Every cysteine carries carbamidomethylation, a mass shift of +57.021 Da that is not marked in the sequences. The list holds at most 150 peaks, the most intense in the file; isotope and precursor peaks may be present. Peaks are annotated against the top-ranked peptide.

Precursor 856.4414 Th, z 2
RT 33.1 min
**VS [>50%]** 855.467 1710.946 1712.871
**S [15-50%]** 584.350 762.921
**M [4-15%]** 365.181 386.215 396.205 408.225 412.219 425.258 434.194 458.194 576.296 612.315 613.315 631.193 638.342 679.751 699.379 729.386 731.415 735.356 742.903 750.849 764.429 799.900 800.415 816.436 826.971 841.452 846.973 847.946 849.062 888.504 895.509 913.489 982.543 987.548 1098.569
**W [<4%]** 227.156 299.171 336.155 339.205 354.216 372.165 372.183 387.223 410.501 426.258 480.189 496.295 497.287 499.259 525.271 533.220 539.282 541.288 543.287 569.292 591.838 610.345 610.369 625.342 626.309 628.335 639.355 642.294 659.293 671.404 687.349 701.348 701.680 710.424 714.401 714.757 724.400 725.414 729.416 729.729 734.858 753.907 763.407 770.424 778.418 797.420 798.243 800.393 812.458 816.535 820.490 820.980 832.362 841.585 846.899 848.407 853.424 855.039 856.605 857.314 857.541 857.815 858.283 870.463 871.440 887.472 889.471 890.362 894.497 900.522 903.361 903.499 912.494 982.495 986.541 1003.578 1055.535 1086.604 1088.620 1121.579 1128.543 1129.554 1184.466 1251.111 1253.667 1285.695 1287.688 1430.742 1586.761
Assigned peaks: 584.350 y6; 841.452 y9; 847.946 p-NH3 2+; 1098.569 y11; 412.219 y9-H2O 2+; 576.296 y12-H2O 2+; 799.900 y16 2+; 699.379 y7; 543.287 b5; 1128.543 b11; 871.440 b8; 1129.554 b11 isotope; 770.424 y8; 853.424 b8-H2O; 912.494 y10; 525.271 b5-H2O; 894.497 y10-H2O
Potential peptides: {"LKGDEAWAAADPALAGR": "very likely"}
Elemental formula: C75H118N22O24
Monoisotopic mass: 1710.8689 Da
Precursor error: -0.4 ppm
Matched intensity: 13%
Backbone bonds with an ion: 8 of 16
From protein: GumN superfamily protein (CCNA_00733, A0A0H3C5F2)
Position in protein: 108-124
Species: Caulobacter vibrioides
Probably mixed in: GKPAAAEVVASPFVPNR/2 at m/z 855.47, with 354.216 b4; 386.215 y3; 724.400 b8; 816.436 y7; 887.472 y8; 986.541 y9; 1285.695 y12

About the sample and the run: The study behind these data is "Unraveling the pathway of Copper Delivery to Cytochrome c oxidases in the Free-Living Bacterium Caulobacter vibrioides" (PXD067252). The analysed material came from Caulobacter vibrioides NA1000. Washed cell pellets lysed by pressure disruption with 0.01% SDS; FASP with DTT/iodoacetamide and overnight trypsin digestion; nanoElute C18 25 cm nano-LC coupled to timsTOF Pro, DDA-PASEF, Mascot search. Sample details: strain: NA1000; material: whole cells. Digestion of the proteins employed trypsin. Run on timsTOF Pro.